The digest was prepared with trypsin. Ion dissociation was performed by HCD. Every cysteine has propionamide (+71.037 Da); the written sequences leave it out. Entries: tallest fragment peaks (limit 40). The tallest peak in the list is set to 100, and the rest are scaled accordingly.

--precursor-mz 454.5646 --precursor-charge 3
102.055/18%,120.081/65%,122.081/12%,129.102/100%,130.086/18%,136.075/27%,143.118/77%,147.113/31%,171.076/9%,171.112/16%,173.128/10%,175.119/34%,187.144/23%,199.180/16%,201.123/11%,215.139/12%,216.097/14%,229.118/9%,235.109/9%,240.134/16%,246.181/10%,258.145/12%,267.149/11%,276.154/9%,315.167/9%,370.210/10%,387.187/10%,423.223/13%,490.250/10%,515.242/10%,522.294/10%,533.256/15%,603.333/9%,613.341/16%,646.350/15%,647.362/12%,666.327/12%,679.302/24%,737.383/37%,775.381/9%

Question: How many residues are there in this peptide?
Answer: Its length is 11 residues.

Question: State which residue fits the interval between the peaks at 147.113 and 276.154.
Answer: gap=129.041; residue=glutamate (E); residue mass=129.043

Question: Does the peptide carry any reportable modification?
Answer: No reportable modification.

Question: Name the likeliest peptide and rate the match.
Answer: ESIEKEIEQEK
P(correct): 99%

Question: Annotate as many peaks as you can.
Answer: 102.055 (a1), 129.102 (y1-H2O), 130.086 (y1-NH3), 147.113 (y1), 258.145 (y2-H2O), 276.154 (y2), 387.187 (y3-NH3), 515.242 (y4-H2O), 533.256 (y4), 775.381 (y6)

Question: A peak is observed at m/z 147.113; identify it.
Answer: Ion: y1. m/z: 147.113. Corresponds to the last residue (K), charge 1+.